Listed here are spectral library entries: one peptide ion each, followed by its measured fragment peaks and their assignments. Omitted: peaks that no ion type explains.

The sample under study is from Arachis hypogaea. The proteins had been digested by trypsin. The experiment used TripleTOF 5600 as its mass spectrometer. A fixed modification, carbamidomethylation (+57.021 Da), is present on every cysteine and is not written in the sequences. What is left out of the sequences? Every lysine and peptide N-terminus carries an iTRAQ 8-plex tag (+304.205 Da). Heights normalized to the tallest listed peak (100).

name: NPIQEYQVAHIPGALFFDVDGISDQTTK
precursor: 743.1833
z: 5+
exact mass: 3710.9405
110.073/71 imm(H)
136.076/21 imm(Y)
209.104/12 internal-AH
215.102/20 internal-DV
226.118/14 internal-PGA
263.104/17 internal-FD
272.124/15 internal-VDG
305.215/14 cleaved tag
419.249/100 b1
451.325/38 y1
552.375/47 y2
601.398/12 a3
629.402/22 b3
653.426/29 y3
757.438/23 b4
759.372/12 internal-PIQEYQ
781.463/15 y4
886.482/18 b5
896.495/13 y5
911.991/14 b14^2+
968.535/16 b15^2+
983.534/35 y6
1049.553/14 b6
1177.625/30 b7
1347.733/20 b9
1597.852/47 b11
//
ID confidence: very strong, 99%

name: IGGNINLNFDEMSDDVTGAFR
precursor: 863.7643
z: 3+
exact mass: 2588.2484
175.119/60 y1
305.160/20 y2-NH3
322.188/23 y2
377.142/20 internal-NFD
418.298/93 b1
450.239/27 y4
475.315/29 b2
532.332/28 b3
534.275/21 y5-NH3
551.296/45 y5
646.374/100 b4
650.357/54 y6
765.395/40 y7
873.521/56 b6
880.426/35 y8
967.442/52 y9
986.604/21 b7
1098.509/47 y10
1100.616/29 b8
1209.518/23 y11-H2O
1227.514/19 y11
1247.691/28 b9
//
ID confidence: very strong, 99%

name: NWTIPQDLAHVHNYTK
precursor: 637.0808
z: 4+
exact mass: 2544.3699
110.071/53 imm(H)
159.093/20 imm(W)
341.140/46 internal-PQD
357.176/13 internal-QDL
391.256/14 a1
419.255/100 b1
451.317/38 y1
577.331/49 a2
605.320/34 b2
662.324/41 internal-PQDLAH
688.367/83 b3-H2O
706.377/36 b3
715.443/15 y3
801.451/16 b4-H2O
819.455/17 b4
829.457/15 y4
966.524/29 y5
1065.587/15 y6
1501.778/13 y10
1726.899/18 y12
//
ID confidence: very strong, 99%